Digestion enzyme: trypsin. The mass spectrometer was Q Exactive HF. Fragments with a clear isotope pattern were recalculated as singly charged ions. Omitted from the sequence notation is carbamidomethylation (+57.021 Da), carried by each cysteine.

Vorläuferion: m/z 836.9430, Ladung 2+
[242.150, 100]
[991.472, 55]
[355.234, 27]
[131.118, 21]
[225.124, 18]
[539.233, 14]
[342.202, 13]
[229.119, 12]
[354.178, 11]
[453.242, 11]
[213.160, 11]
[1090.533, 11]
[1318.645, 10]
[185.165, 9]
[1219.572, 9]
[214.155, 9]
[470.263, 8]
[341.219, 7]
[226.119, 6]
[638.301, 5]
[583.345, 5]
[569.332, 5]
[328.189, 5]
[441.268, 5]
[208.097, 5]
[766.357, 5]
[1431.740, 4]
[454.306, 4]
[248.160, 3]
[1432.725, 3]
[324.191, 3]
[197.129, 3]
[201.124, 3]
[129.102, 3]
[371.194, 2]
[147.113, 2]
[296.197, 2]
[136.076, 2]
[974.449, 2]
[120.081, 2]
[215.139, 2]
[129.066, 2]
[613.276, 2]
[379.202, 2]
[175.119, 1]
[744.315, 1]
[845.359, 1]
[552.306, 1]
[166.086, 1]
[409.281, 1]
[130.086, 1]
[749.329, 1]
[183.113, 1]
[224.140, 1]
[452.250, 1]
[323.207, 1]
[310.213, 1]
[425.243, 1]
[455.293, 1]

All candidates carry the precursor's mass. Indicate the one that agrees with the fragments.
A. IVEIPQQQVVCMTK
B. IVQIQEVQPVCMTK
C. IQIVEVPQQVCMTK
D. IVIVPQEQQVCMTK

Candidate C. Matching the b and y ions to the spectrum gives 8 for A, 9 for B, 15 for C and 7 for D.

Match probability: 99%
Peaks accounted for:
- 242.150: b2
- 991.472: y8
- 355.234: b3
- 225.124: b2-17
- 539.233: y4
- 342.202: internal-IVE
- 229.119: internal-VE
- 354.178: internal-PQQ
- 453.242: internal-VPQQ
- 213.160: internal-IV
- 1090.533: y9
- 1318.645: y11
- 185.165: internal-IV-28
- 1219.572: y10
- 214.155: a2
- 470.263: internal-QIVE
- 341.219: internal-QIV
- 226.119: internal-PQ
- 638.301: y5
- 583.345: b5
- 328.189: internal-VEV
- 441.268: internal-IVEV
- 766.357: y6
- 1431.740: y12
- 454.306: b4
- 248.160: y2
- 324.191: internal-IVE-18
- 197.129: internal-VP
- 201.124: internal-VE-28
- 129.102: y1-18
- 147.113: y1
- 974.449: y8-17
- 613.276: internal-PQQVC
- 379.202: y3
- 744.315: internal-PQQVCM
- 130.086: y1-17
- 749.329: y6-17
- 224.140: b2-18